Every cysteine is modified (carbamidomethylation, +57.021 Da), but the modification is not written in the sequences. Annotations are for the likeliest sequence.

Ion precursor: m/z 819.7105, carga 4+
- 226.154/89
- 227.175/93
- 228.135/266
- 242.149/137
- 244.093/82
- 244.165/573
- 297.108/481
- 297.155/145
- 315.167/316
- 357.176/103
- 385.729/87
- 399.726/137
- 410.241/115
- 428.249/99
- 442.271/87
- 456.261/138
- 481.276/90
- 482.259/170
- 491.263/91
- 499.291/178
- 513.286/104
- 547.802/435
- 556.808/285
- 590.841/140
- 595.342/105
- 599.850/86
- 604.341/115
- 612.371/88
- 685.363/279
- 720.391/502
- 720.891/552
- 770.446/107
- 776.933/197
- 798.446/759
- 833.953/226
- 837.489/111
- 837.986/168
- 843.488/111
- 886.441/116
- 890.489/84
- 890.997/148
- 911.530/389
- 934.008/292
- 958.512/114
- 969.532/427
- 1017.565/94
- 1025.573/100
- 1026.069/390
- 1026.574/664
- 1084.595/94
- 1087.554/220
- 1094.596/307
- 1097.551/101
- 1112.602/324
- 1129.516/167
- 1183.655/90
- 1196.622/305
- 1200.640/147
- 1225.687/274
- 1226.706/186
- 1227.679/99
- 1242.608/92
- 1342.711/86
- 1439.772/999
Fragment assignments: y2 244.17; y8 843.49; y9 958.51; y10 1087.55; y11 1200.64; y13 1342.71; y14 1439.77; y14^2 720.39; y15^2 776.93; y16^2 833.95; y17^2 890.49; y18^2 934.01; y19^2 969.53; y20^2 1026.07; b4 456.26; b6 685.36; b7 798.45; b7^2 399.73; b8 911.53; b9 1025.57; b9^2 513.29; b10 1112.60; b10^2 556.81; b11 1225.69; y2-H2O 226.15; y20-NH3^2 1017.57; b10-H2O 1094.60; b10-H2O^2 547.80; b11-H2O^2 604.34; a7 770.45; int(LI) 227.18; int(IN) 228.14; int(QL) 242.15; int(INS-H2O) 297.16; int(INS) 315.17; int(LINS) 428.25; int(PAAIE) 482.26; y14^2+i 720.89; y17^2+i 891.00; y20^2+i 1026.57
Peptide call: LREGTQLINSILASLNLPAAIEDLSGDKVPK [99%]
Error: -0.2 ppm
Matched intensity: 77%
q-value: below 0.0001
Protein match: BRO1 domain-containing protein (NEMVEDRAFT_v1g181204, A7RRP2)
Observed mass: 3274.813 Da

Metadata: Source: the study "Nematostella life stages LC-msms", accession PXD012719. Organism: Nematostella vectensis. Eggs dejellied with cysteine; lysis in 8 M urea/ammonium bicarbonate, DTT/iodoacetamide, trypsin digestion, C18 StageTip desalting; nanoUHPLC 180-min gradient on 50 cm PepMap C18, Q Exactive Plus, data-dependent top-15 HCD. Proteins were digested with trypsin. Fragmentation was carried out by HCD.